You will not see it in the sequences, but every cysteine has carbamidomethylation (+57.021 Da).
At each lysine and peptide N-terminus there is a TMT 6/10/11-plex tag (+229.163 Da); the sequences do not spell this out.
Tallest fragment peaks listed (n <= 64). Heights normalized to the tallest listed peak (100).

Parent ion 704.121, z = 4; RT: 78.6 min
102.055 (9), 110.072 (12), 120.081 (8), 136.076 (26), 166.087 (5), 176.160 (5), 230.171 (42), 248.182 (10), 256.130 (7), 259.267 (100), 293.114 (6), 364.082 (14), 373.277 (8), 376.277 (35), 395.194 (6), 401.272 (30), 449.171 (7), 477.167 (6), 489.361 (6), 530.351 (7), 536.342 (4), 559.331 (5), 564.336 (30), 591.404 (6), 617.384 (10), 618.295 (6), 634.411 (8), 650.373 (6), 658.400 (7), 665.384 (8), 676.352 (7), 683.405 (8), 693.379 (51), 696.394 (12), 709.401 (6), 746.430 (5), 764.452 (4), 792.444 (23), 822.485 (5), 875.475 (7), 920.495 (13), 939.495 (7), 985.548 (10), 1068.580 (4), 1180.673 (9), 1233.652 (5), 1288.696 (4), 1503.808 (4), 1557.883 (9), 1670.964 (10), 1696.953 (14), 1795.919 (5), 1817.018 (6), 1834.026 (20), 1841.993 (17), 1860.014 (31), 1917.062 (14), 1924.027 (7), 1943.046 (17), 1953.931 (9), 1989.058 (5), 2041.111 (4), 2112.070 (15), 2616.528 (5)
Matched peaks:
- 376.277: y1+
- 559.331: b3+
- 658.400: b4+
- 920.495: b6+
- 650.373: y7-NH3++
- 102.055: immonium E
- 110.072: immonium H
- 120.081: immonium F
- 136.076: immonium Y
- 230.171: cleaved tag
Interpretation: EVTVFDVYEGEHMEEGKK
Estimated confidence: tentative

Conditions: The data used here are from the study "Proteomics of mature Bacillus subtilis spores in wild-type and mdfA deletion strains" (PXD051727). Sample: Bacillus subtilis PY79. Sample conditions: strain: PY79; material: mature spores; extract: high pH reversed-phase peptide fraction; fraction: 3. The protease here was trypsin. The mass spectrometer used for acquisition was Orbitrap Fusion.